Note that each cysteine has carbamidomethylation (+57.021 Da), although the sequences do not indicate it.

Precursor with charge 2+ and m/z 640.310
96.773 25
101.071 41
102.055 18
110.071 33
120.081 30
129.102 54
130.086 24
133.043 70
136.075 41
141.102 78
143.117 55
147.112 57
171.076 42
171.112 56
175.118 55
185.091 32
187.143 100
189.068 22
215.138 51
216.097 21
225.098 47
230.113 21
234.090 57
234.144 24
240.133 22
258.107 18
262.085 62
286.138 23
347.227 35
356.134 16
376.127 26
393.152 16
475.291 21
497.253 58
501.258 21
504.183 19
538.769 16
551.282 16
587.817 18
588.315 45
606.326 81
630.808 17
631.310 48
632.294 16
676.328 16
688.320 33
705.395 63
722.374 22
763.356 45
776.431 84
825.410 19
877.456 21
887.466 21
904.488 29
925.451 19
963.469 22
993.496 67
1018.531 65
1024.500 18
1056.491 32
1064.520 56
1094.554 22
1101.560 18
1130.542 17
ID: CTNQAVMQSLK
Confidence in the match: confident, 99%
Other contenders: none close
Modified residues: only the fixed ones; Formula: C51H90N16O18S2; Matched intensity: 39%; Cleavages seen: 8 of 10; Observed mass: 1278.605 Da; Residues the ladder does not order: C1-T2, S9-L10
Labelled peaks:
147.112,y1+
347.227,y3+
475.291,y4+
606.326,y5+
705.395,y6+
776.431,y7+
904.488,y8+
1018.531,y9+
262.085,b2+
376.127,b3+
504.183,b4+
129.102,y1-H2O+
130.086,y1-NH3+
588.315,y5-H2O+
887.466,y8-NH3+
501.258,y9-NH3++
1101.560,y10-H2O+
551.282,y10-H2O++
133.043,a1+
234.090,a2+
101.071,imm Q

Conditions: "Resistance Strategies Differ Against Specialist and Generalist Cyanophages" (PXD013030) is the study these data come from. The proteins were cleaved with trypsin. Instrument: Q Exactive (fragmentation by HCD).